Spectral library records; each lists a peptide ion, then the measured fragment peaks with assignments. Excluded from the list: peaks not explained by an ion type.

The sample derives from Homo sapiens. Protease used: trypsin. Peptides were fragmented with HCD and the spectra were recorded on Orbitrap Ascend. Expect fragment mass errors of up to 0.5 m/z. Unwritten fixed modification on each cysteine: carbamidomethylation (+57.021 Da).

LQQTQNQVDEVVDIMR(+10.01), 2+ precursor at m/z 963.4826
<242.12, 557> b2+
<316.12, 404> y2+
<429.24, 410> y3+
<454.21, 232> b4-NH3+
<544.30, 336> y4+
<643.45, 493> y5+
<696.37, 570> b6-NH3+
<742.47, 388> y6+
<871.48, 229> y7+
<954.62, 456> precursor-H2O++
<986.55, 999> y8+
<1085.61, 980> y9+
<1213.57, 235> y10+
<1327.69, 883> y11+
<1556.81, 574> y13+
Estimated confidence: 99%